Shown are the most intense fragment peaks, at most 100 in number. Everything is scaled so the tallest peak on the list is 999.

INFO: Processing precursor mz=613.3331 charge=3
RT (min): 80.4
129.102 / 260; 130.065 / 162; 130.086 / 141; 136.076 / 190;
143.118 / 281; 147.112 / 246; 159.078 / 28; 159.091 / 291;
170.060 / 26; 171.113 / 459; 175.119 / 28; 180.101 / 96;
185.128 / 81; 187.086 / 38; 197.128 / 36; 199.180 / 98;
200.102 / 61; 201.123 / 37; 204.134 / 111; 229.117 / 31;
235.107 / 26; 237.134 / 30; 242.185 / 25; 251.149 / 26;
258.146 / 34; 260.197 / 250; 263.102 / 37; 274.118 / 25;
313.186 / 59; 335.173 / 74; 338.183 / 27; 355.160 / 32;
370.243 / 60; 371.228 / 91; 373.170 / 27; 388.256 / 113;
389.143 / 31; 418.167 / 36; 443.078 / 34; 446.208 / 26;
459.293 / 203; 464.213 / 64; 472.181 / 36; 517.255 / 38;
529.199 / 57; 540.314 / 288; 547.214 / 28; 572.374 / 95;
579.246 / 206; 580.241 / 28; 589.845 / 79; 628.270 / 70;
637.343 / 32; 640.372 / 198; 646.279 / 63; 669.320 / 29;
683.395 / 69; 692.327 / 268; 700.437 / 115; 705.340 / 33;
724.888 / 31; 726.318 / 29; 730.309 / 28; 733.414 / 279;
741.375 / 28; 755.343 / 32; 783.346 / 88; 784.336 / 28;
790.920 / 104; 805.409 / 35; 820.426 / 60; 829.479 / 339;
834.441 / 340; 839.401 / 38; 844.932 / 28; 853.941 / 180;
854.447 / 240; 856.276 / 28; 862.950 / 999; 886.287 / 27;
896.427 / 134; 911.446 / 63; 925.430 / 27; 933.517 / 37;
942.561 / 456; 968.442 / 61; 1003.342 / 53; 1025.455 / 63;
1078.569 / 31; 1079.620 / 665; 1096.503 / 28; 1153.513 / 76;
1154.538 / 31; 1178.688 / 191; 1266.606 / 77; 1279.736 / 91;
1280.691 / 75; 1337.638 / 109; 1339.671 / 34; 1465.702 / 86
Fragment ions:
y1-H2O	129.102
y1-NH3	130.086
a2	143.118
y1	147.112
imm(W)	159.091
b2	171.113
int LA	185.128
int AQ	200.102
int TV	201.123
int VH	237.134
y2-H2O	242.185
int HL	251.149
b3	258.146
y2	260.197
int QLA	313.186
int TVH	338.183
b4-H2O	355.160
y3-H2O	370.243
y3-NH3	371.228
b4	373.170
y3	388.256
int SDW	389.143
y4	459.293
y9^2+	540.314
y5	572.374
y10^2+	589.845
y11^2+	640.372
y6	700.437
y12^2+	733.414
y13^2+	790.920
y7	829.479
y14^2+	834.441
y15-H2O^2+	853.941
y15-NH3^2+	854.447
y15^2+	862.950
b8	896.427
y8	942.561
y9	1079.620
y10	1178.688
b11	1266.606
y11	1279.736
Best hit: IGSDWTVHLEQLAQLK
Chance of being right: 99%
Mods: none
Elemental formula: C83H132N22O25
Precursor mass error: +2.2 ppm
Bond coverage: 15 of 15
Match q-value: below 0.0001
Protein's organism: Nasonia vitripennis
Neutral mass: 1836.977 Da
Stretches of unproven order: none

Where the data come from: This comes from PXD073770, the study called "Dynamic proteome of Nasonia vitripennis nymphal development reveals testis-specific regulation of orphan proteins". Sample source (organism): Nasonia vitripennis. The protease used was trypsin. The instrument was Q Exactive HF.